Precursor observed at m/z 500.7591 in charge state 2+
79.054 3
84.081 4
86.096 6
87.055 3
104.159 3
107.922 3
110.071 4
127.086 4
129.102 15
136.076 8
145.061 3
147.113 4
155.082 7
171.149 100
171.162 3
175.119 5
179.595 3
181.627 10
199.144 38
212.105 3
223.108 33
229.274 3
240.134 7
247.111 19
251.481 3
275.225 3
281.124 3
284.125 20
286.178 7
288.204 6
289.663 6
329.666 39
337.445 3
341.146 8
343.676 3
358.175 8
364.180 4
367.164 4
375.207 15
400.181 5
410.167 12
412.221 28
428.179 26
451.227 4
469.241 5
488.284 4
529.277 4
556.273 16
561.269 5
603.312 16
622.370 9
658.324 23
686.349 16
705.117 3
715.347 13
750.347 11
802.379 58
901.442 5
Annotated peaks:
247.111 → y2 +PM
375.207 → y3 +K
561.269 → y5 +GE
658.324 → y6 +P
329.666 → y6++
715.347 → y7 +G
358.175 → y7++
802.379 → y8 +S
901.442 → y9 +V
451.227 → y9++
199.144 → b2 +VV
286.178 → b3 +S
171.149 → a2
127.086 → int. GP-CO
145.061 → int. SG
155.082 → int. GP
212.105 → int. GPG
284.125 → int. PGE
341.146 → int. GPGE
412.221 → int. PGEK
84.081 → Imm-K-NH3
Potential peptides: {"VVSGPGEKPM": 0.99}
Mods: none | Molecular formula: C43H73N11O14S | Calculated monoisotopic mass: 999.5059 Da | Cleavages seen: 7 of 9 | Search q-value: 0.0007 | Residues the ladder does not order: G6-E7, P9-M10

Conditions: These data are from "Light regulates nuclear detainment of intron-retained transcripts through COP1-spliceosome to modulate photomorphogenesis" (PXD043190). The material is from Arabidopsis thaliana. Sample conditions: genotype: DCS2 overexpression (YFP tag); treatment: immunoprecipitation bait DCS2 (YFP tag). Proteolysis: trypsin. Fragmentation by HCD; spectra measured on Orbitrap Fusion.